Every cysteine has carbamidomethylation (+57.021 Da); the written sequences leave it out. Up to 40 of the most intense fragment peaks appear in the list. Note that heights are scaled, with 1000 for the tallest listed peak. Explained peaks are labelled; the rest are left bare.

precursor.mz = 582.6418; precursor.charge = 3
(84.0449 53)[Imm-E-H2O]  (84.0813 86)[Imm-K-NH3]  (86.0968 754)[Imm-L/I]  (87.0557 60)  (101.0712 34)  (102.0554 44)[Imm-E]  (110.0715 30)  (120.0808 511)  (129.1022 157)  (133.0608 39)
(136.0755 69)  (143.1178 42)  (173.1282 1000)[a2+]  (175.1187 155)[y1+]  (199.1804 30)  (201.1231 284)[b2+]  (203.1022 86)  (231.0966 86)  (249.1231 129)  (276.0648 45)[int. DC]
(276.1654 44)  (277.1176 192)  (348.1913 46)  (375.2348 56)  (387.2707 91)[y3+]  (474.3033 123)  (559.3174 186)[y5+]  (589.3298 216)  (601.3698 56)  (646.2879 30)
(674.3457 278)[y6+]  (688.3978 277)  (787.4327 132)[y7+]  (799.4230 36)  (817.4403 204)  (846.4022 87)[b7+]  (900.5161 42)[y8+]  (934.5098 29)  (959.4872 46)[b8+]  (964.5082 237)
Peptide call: SLDCKLEILDGDIVR (confidence 0.99)
Observed mass: 1744.904 Da
Order not fixed by the main ion series: S1-L2, D3-E7, G11-D12, I13-V14

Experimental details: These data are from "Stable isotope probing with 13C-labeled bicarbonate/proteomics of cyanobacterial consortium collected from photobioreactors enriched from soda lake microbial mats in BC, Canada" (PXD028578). Sample from Phormidium sp. OSCR. Sample details: material: cell pellet; treatment: 13C-bicarbonate (2% 13C); setting: stirred photobioreactor, 16:8 h light:dark. Digested with trypsin. Instrument used: Q Exactive. Fragmentation used: HCD.